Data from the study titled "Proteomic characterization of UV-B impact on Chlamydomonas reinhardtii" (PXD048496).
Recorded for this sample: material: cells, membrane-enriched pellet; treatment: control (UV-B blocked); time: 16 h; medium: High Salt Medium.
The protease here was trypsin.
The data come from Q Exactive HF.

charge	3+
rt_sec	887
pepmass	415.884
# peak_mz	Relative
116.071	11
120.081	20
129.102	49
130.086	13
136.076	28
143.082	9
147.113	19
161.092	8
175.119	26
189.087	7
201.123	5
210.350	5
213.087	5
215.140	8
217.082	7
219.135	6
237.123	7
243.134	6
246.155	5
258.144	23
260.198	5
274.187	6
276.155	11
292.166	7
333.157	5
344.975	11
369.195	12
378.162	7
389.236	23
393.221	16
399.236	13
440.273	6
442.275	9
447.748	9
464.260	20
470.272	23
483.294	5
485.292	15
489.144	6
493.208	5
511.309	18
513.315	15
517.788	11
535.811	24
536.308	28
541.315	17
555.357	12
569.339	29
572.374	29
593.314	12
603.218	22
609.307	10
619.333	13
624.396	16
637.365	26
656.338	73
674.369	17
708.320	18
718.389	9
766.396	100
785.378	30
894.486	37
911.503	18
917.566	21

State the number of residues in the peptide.
Its length is 10 residues.

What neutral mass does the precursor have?
It is 1244.630 Da, since (m/z − 1.00728) × 3 gives that value.

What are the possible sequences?
STYKETFLEK
Confidence in the match: 99%

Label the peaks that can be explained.
120.081,Imm-F
129.102,y(1)-H2O
130.086,y(1)-NH3
136.076,Imm-Y
147.113,y(1)
161.092,a(2)
189.087,b(2)
258.144,y(2)-H2O
276.155,y(2)
378.162,internal-ETF
389.236,y(3)
447.748,y(7)++
536.308,y(4)
619.333,y(5)-H2O
637.365,y(5)
766.396,y(6)
894.486,y(7)
Further peaks fit a co-eluting peptide: RLEAADEAFAR [z=3] - y(1) 175.119, y(2) 246.155, y(3) 393.221, b(3) 399.236, y(4) 464.260, b(4) 470.272, b(6) 656.338, b(7) 785.378